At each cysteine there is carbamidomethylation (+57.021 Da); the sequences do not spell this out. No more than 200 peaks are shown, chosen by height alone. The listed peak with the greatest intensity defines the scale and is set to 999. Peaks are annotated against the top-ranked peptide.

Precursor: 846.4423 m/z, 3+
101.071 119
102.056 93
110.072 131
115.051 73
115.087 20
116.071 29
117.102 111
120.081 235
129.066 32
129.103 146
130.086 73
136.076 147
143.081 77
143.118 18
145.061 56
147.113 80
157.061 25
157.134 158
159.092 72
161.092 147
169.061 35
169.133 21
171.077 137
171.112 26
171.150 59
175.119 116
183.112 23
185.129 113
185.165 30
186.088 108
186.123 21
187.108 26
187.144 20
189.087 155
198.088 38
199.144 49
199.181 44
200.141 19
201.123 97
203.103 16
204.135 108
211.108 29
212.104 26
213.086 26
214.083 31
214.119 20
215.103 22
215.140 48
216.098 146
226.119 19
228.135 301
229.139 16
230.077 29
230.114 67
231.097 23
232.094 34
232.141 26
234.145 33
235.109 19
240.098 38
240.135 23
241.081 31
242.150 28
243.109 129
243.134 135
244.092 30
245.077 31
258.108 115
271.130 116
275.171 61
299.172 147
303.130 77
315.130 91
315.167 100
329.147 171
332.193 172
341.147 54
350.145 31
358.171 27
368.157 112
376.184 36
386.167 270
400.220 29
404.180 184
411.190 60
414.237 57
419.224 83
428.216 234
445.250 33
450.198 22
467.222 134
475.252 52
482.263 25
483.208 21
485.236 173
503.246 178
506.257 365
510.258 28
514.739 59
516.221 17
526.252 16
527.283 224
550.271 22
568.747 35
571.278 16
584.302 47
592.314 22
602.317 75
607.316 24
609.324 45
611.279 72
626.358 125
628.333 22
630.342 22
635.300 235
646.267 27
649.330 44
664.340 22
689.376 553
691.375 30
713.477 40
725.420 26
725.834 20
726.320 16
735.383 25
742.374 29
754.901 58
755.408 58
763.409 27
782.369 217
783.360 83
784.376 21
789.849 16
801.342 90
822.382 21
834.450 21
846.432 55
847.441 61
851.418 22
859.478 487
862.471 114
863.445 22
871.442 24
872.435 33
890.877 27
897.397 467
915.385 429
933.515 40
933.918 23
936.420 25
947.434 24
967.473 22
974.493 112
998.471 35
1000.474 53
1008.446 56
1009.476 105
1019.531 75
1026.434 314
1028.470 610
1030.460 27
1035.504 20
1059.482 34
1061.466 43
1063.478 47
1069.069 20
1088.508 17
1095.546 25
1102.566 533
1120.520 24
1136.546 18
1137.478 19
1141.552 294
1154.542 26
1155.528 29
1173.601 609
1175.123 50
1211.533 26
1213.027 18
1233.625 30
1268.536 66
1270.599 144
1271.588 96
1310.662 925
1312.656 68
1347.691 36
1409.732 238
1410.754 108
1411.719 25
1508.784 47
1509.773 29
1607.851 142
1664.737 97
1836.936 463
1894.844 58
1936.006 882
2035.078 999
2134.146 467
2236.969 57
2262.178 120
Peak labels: 101.071 -> GA-CO internal, 110.072 -> imm H, 115.051 -> GG internal, 120.081 -> imm F, 129.066 -> GA internal, 143.118 -> AV-CO internal, 145.061 -> SG internal, 161.092 -> a2, 171.077 -> b2-H2O, 171.112 -> AV internal, 171.150 -> VV-CO internal, 175.119 -> y1, 186.123 -> VN-CO internal, 187.108 -> DV-CO internal, 189.087 -> b2, 198.088 -> SGA-H2O internal, 199.144 -> VV internal, 214.083 -> SSG-H2O internal, 214.119 -> VN internal, 215.103 -> DV internal, 216.098 -> SGA internal, 228.135 -> GAV internal, 229.139 -> GAV internal iso1, 230.077 -> ND internal, 232.094 -> SSG internal, 232.141 -> y2, 244.092 -> GAD internal, 258.108 -> b3-H2O, 303.130 -> SSGA internal, 315.130 -> b4-H2O, 315.167 -> SGAV internal, 329.147 -> VND internal, 376.184 -> a5, 386.167 -> b5-H2O, 404.180 -> b5, 428.216 -> VVND internal, 445.250 -> y5, 475.252 -> a6, 485.236 -> b6-H2O, 503.246 -> b6, 584.302 -> b7-H2O, 592.314 -> y6, 602.317 -> b7, 689.376 -> y7, 754.901 -> y16(2+), 755.408 -> y16(2+) iso1, 859.478 -> y9, 1095.546 -> b24-NH3(2+), 1102.566 -> y12, 1173.601 -> y13, 1175.123 -> y25(2+), 1310.662 -> y14, 1347.691 -> b14-NH3, 1409.732 -> y15, 1508.784 -> y16, 1607.851 -> y17, 1836.936 -> y19, 1936.006 -> y20, 2035.078 -> y21, 2134.146 -> y22, 2262.178 -> y24
Ranked matches:
- TSSGAVVVNDVVVHAGADGLPFGGVGR (99%)
Error: +0.7 ppm; Intensity explained: 52%; Bond coverage: 18 of 26; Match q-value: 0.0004; Taxon: Trypanosoma brucei; Observed mass: 2536.305 Da; Order taken from the database: T1-S2, G4-A5, N9-D10, G16-D18, G19-L20, G23-V25

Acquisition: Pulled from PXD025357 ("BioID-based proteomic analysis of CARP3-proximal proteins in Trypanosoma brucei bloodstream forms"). This one is from Trypanosoma brucei. Recorded for this sample: material: cells; time: bloodstream form. The proteins were cleaved with trypsin. Instrument | Q Exactive. Peaks come from MaxQuant's processed lists, in which most multiply charged fragments are given as 1+.